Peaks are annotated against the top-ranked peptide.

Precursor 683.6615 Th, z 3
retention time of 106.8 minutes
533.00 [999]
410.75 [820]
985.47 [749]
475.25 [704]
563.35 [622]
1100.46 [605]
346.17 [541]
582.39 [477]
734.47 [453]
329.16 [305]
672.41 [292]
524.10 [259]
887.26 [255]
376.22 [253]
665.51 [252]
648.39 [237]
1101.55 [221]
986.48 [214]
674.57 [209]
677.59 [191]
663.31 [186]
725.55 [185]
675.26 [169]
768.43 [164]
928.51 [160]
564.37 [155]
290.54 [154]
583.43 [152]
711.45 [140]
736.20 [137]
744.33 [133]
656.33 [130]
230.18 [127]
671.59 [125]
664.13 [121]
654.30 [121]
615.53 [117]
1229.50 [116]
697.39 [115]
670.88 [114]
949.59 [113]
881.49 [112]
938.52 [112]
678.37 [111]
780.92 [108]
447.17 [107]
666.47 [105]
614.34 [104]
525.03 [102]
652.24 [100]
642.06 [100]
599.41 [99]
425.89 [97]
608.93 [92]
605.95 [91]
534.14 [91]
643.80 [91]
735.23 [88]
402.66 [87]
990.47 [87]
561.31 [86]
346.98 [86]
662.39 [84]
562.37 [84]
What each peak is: 329.16 -> b1; 346.17 -> b4++; 410.75 -> b5++; 475.25 -> b6++; 533.00 -> b7++; 561.31 -> b8++; 563.35 -> b3; 582.39 -> y4; 583.43 -> y4 M+1; 615.53 -> y10++; 697.39 -> y5; 734.47 -> b11++; 768.43 -> y6; 881.49 -> b13++; 928.51 -> y7; 949.59 -> b6; 985.47 -> y8; 986.48 -> y8 M+1; 1100.46 -> y9; 1101.55 -> y9 M+1; 1229.50 -> y10
Peptide call: [TMT6plex]-VPHQEEN[Deamidated]GC[Carbamidomethyl]ADFFIR (0.99)
Mods: a TMT 6/10/11-plex tag on the N-terminus, deamidation on N7 and carbamidomethylation on C9 | Elemental formula: C87[13C]4H134N23[15N]O28S | Monoisotopic mass: 2047.9625 Da | Mass error: +0.1 ppm | Intensity explained: 57% | Bond coverage: 11 of 14 | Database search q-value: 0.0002 | Protein's organism: Homo sapiens | Neutral mass: 2047.963 Da | Stretches of unproven order: P2-H3, I14-R15

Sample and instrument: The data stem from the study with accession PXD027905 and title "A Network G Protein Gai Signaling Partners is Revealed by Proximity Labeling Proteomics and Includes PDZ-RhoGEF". Organism(s): Homo sapiens. For digestion, trypsin was used. The measurements used Orbitrap Fusion as the mass spectrometer and CID for fragmentation. Fragment tolerance: 0.5 m/z.